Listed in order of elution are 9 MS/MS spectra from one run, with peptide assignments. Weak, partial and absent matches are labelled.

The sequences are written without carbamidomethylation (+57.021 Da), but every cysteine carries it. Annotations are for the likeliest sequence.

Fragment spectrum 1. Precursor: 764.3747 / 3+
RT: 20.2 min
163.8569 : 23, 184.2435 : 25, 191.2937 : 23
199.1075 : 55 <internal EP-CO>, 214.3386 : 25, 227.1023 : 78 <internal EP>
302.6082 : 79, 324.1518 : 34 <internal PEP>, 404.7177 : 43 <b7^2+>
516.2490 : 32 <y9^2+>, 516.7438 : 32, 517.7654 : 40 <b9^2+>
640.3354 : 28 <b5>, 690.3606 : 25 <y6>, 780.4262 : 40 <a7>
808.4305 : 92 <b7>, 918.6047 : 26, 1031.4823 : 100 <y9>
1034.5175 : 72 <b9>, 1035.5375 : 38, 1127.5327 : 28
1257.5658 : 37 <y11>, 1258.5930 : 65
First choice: KREPEPAPEPEPEDEETIAK (probable, 90%)
Formula: C98H155N25O38 | Neutral mass: 2290.102 Da | Residues whose order the peaks leave open: K1-E5, P6-A7, P8-E9, P10-E11, P12-D14, E15-K20

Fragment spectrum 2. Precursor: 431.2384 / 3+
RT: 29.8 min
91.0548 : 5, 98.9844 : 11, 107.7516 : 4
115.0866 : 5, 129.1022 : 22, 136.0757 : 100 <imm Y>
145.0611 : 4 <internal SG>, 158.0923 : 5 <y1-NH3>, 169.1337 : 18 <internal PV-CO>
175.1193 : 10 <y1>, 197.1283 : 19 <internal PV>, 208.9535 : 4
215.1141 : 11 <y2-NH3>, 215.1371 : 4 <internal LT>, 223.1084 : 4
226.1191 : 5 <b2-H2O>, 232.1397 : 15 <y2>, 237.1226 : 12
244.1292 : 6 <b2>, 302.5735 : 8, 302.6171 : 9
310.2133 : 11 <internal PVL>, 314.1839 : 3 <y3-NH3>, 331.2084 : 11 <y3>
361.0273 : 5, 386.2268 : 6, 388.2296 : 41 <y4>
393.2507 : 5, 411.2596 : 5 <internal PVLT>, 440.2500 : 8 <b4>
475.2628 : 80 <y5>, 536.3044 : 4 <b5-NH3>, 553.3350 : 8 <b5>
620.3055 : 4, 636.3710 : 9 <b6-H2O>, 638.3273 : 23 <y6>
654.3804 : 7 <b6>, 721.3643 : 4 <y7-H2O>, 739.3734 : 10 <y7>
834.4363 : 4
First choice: DKPVLTYSGVGR (confident, 98%)
Formula: C57H94N16O18 | Neutral mass: 1290.693 Da | Residues whose order the peaks leave open: D1-K2, P3-V4

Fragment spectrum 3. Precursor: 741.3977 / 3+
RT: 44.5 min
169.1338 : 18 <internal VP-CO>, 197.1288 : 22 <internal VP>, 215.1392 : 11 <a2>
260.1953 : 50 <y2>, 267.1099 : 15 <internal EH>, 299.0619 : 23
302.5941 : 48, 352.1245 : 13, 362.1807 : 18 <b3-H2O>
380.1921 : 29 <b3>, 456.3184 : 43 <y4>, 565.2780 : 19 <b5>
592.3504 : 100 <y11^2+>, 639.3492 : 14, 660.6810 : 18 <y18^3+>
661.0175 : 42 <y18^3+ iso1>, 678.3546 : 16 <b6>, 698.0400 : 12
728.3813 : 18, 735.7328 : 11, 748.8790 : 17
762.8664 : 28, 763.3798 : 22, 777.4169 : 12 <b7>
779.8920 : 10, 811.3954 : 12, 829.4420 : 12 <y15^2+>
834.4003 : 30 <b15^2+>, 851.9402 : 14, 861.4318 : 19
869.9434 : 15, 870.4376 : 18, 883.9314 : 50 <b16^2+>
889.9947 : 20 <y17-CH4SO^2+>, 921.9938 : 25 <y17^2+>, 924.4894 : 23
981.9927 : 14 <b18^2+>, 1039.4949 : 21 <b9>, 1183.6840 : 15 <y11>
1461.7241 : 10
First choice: LEHGQLVM[Oxidation]DPNRFGGVPVIK (probable, 90%)
Formula: C99H160N28O28S | Neutral mass: 2221.171 Da | Residues whose order the peaks leave open: L1-E2, G4-Q5, M8-D9, P10-G15, P17-V18, I19-K20

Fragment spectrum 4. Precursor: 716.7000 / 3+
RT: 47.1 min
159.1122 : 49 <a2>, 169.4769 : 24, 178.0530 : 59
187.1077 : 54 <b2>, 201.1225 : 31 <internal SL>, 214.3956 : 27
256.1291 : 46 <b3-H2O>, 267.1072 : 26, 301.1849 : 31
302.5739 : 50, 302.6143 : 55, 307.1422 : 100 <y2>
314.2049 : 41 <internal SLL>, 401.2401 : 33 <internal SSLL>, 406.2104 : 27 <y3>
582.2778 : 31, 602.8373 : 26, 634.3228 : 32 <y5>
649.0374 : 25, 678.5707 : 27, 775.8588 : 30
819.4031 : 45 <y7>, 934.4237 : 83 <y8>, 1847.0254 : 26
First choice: VSSLLVKEGDSVDGQDLVCK (probable, 90%)
Formula: C90H154N24O34S | Neutral mass: 2147.078 Da | Residues whose order the peaks leave open: V1-S2, S3-V12, G14-Q15, D16-L17, C19-K20

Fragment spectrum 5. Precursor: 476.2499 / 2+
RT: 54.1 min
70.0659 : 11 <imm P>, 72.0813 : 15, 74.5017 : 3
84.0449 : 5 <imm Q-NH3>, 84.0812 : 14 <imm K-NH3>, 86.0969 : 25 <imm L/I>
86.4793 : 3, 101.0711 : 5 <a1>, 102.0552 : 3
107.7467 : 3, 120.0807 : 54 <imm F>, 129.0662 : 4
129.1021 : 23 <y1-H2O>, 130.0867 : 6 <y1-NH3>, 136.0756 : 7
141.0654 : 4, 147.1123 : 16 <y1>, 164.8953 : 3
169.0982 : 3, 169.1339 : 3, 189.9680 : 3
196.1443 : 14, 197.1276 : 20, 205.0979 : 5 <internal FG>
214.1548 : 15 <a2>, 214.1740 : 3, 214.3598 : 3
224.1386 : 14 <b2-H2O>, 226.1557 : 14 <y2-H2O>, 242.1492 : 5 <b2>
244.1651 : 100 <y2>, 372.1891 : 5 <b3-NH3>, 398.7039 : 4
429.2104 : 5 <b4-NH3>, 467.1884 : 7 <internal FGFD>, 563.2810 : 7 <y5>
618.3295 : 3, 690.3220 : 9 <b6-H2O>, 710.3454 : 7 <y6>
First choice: QLFGFDPK (confident, 99%)
Formula: C46H66N10O12 | Neutral mass: 950.485 Da | Residues whose order the peaks leave open: Q1-L2, G4-D6

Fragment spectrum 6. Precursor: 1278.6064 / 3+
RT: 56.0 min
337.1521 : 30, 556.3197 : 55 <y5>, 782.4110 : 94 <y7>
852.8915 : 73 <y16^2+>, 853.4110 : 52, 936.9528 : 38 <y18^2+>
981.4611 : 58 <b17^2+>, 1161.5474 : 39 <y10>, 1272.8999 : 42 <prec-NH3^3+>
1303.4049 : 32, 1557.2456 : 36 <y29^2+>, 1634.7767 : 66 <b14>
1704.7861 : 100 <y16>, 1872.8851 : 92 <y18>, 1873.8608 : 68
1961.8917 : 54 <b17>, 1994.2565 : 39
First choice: GTVNYWPNRFEAAKPDDPAPQGGGFESYPEPVQGR (possible, 60%)
Neutral mass: 3832.797 Da

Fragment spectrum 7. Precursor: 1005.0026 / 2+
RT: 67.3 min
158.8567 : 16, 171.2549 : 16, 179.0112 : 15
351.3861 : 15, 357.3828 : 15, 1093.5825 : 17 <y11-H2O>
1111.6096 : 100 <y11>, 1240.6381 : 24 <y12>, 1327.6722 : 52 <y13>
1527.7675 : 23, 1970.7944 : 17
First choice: YNGFSLSEPSPTVAAAIER (possible, 60%)
Neutral mass: 2007.991 Da

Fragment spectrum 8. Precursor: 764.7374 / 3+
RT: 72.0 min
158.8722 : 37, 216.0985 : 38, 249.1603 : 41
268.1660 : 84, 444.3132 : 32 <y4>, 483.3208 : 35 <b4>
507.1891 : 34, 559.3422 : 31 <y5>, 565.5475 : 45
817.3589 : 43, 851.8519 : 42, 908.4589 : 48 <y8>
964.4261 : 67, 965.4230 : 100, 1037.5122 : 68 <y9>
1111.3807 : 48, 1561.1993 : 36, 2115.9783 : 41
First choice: IQKLEETVTNVEEGYDALLK (probable, 90%)
Formula: C101H166N24O36 | Neutral mass: 2291.190 Da | Residues whose order the peaks leave open: I1-L4, E5-V11, E13-Y15, A17-K20

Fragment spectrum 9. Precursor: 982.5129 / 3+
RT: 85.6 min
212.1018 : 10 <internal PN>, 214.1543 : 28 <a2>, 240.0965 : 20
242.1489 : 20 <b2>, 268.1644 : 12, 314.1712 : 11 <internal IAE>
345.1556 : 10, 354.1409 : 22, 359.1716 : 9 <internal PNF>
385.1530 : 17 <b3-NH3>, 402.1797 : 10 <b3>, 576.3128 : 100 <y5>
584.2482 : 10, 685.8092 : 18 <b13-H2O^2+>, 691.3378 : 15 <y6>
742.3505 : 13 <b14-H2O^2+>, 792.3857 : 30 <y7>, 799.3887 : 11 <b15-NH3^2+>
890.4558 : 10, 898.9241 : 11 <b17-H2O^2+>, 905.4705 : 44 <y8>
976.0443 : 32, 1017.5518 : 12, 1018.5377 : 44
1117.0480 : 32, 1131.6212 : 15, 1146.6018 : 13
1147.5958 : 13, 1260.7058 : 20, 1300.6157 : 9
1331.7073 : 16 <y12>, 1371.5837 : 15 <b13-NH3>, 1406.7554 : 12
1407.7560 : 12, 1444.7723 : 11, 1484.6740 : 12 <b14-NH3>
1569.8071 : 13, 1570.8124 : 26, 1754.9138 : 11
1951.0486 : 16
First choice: QLCITSADGHTGFLIAELILTDPNFAK (probable, 90%)
Formula: C132H209N33O41S | Neutral mass: 2944.517 Da | Residues whose order the peaks leave open: Q1-L2, I4-I15, A16-I19, P23-K27

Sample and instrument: Sample species: Aspergillus brasiliensis CBS 101740. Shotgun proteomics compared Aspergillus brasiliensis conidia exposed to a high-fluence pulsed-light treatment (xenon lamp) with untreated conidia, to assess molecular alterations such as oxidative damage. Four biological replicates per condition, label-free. Experimental condition: strain: CBS 101740; material: conidia; treatment: untreated control; dose: 0 J/cm2. Protein cleavage by trypsin. Acquisition instrument: Q Exactive HF.